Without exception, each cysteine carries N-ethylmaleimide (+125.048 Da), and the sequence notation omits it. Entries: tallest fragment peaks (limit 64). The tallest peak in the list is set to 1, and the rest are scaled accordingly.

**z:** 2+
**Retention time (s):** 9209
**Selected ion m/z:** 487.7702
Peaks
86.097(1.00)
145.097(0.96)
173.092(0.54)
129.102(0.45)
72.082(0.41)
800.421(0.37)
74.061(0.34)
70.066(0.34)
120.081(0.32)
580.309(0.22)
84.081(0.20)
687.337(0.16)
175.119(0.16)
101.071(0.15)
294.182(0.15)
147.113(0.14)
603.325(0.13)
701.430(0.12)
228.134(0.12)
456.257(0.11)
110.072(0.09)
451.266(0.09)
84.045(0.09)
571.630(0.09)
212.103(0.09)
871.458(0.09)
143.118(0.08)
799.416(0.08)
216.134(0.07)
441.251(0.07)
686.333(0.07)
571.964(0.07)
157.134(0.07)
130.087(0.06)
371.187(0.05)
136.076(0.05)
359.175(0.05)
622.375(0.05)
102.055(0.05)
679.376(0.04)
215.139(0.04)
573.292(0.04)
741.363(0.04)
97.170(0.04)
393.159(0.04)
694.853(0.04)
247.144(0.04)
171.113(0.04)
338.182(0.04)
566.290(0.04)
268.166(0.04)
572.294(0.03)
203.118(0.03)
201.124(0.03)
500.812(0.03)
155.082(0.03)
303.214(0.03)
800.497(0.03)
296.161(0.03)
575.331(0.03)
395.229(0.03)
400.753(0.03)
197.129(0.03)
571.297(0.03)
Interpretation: (-17.03)-QLAVEIYR
P(correct): 95%
Formula: C45H71N11O13
Theoretical neutral mass: 973.5233 Da
Precursor mass error: +2.6 ppm
Share of listed intensity explained: 32%
Bonds covered: 5 of 7
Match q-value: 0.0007
Observed mass: 973.526 Da
Peak identities: imm. V 72.082, a1 84.045, imm. L/I 86.097, imm. Q 101.071, imm. E 102.055, imm. Y 136.076, y1 175.119, a2 197.129, a3 268.166, b3 296.161, y2 338.182, b4 395.229, y3 451.266, y4 580.309, y5 679.376, b7 800.421
Further peaks fit a co-eluting peptide: TALNMFFK (2+), giving y1 147.113, b2 173.092, y2 294.182, y3 441.251, y4 572.294, y5 686.333, y6 799.416

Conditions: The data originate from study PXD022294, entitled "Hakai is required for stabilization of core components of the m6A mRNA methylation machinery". Source organism: Drosophila melanogaster. The sample: strain: S2R+; material: cells; genotype: control knockdown (lacZ dsRNA). Proteins were digested with trypsin. MS2 spectra: HCD, acquired on Q Exactive Plus.